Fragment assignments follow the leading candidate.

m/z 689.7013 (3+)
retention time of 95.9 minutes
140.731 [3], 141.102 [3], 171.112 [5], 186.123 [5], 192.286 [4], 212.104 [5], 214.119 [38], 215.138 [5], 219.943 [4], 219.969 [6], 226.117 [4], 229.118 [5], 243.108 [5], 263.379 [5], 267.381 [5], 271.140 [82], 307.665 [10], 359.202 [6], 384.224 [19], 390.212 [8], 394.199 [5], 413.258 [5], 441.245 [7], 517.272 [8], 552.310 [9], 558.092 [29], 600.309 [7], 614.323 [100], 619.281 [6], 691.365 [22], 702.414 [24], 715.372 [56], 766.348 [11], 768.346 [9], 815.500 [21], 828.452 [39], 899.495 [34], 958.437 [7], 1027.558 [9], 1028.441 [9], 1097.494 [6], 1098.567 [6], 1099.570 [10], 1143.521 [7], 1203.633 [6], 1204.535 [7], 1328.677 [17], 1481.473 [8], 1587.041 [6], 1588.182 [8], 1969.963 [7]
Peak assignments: 614.323 [y6] | 271.140 [b3] | 715.372 [y7] | 828.452 [y8] | 214.119 [b2] | 899.495 [y9] | 384.224 [b4] | 1328.677 [y13] | 307.665 [y6++] | 1027.558 [y10] | 517.272 [y5] | 441.245 [b5] | 359.202 [y3] | 171.112 [LG internal] | 243.108 [GAN internal] | 215.138 [LT internal] | 186.123 [a2]
Sequence: (carb)-GLGLGANLTEAQALTPTGPSR
Confidence: secure
Could also be: none found
Modifications: carbamylation on the N-terminus | Formula: C87H147N27O31 | Monoisotopic mass: 2066.0756 Da | Matched intensity: 61% | Source protein: G-patch domain and KOW motifs-containing protein (GPKOW, Q92917) | Order not shown by the fragments: G1-L2, A6-L8, T9-A11, T17-G18, P19-R21

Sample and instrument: Source organism: Homo sapiens. Conditions of this sample: strain: NB4; material: cells; medium: RPMI-1640; method: label-free nanoLC-MS/MS, Q Exactive, Top10 HCD. Proteins were cut into peptides with trypsin. MS2 fragmentation method: HCD.